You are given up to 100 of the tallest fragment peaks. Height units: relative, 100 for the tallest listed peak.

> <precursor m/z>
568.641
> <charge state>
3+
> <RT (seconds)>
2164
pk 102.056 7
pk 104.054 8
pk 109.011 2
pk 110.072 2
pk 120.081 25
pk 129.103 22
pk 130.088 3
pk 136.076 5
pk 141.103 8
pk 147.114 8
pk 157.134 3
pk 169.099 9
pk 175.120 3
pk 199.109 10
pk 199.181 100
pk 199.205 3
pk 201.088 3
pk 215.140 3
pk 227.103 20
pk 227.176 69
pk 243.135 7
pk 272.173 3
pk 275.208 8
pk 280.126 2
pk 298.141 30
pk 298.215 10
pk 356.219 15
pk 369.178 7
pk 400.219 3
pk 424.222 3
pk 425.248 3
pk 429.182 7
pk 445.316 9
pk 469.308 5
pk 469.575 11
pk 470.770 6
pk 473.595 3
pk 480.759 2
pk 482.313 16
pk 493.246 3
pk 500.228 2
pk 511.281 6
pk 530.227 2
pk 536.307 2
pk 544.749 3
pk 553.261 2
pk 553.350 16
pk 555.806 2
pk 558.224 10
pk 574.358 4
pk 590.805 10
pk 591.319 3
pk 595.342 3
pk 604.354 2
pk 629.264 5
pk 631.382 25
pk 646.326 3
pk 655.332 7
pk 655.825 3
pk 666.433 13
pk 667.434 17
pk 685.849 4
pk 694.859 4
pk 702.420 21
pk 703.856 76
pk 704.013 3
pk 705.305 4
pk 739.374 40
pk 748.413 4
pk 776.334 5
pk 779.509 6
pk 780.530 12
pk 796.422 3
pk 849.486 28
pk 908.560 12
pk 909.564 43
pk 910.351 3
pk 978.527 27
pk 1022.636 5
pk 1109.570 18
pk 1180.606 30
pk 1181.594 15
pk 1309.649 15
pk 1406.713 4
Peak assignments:
147.114  y_1
275.208  y_2
445.316  y_4
574.358  y_5
631.382  y_6
702.420  y_7
849.486  y_8
425.248  y_8²⁺
978.527  y_9
1109.570  y_10
1180.606  y_11
590.805  y_11²⁺
1309.649  y_12
655.332  y_12²⁺
1406.713  y_13
703.856  y_13²⁺
469.575  y_13³⁺
739.374  y_14²⁺
227.176  b_2
298.215  b_3
595.342  b_6
129.103  y_1-H2O
130.088  y_1-NH3
480.759  y_9-H2O²⁺
646.326  y_12-H2O²⁺
694.859  y_13-H2O²⁺
199.181  a_2
141.103  int. AP-CO
169.099  int. AP
199.109  int. PE-CO
201.088  int. EA
227.103  int. PE
298.141  int. APE
369.178  int. APEA
429.182  int. PEAM
558.224  int. PEAME
102.056  imm E
104.054  imm M
120.081  imm F
Possible identities:
  LLAPEAMEFAGEGLKK	very strong
Modifications: none; Chemical formula: C77H126N18O23S; Explained intensity: 71%; Bonds covered: 13 of 15; Precursor neutral mass: 1702.901 Da; Termini: one end was not made by the enzyme

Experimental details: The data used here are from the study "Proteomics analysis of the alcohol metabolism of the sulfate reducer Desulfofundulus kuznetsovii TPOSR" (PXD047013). This sample is of Desulfofundulus sp. TPOSR origin. The sample: strain: TPOSR (DSM 110707); genome: GCF_011393055.1; material: cells; treatment: lactate (20 mM) as electron donor; time: mid-exponential phase. The sample was digested using trypsin. The fragmentation method was HCD, and the measurements were made on Orbitrap Exploris 480.